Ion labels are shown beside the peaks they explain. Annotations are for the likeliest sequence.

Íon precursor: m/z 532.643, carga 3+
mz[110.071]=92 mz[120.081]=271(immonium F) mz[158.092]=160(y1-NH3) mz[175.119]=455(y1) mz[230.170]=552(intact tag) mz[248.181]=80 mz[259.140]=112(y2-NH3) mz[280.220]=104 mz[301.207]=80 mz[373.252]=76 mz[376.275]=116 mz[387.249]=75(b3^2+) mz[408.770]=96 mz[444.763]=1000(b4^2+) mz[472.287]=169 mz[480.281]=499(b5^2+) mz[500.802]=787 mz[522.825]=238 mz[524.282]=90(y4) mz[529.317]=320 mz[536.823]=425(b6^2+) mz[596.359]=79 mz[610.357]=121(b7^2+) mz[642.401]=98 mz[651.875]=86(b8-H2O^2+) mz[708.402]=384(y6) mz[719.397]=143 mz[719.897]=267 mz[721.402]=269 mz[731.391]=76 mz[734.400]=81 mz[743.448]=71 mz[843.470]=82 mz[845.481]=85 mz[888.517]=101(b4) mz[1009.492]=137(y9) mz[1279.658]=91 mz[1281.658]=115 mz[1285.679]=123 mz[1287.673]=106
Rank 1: (tmt)-K(tmt)GEDALFTTR, probability 0.99
Elemental formula: C65[13C]8H120N16[15N]2O21 | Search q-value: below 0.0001 | From protein: Translocation protein SEC62 (Sec62, Q8BU14) | Protein positions: 66-75 | Taxon: Mus musculus | Precursor neutral mass: 1594.907 Da | Residues the ladder does not order: G2-E3

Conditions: The specimen is from Mus musculus. Sample details: strain: C57BL/6J background; material: hippocampus; time: postnatal day 20; extract: total proteome (phospho-enrichment flow-through), high-pH reversed-phase fraction; tmt mix: 5 control and 5 Ndr1/2 double knockout hippocampi; fraction: high-pH fraction 4. Proteolysis: trypsin. Instrument used: Orbitrap Eclipse. Fragmentation used: HCD.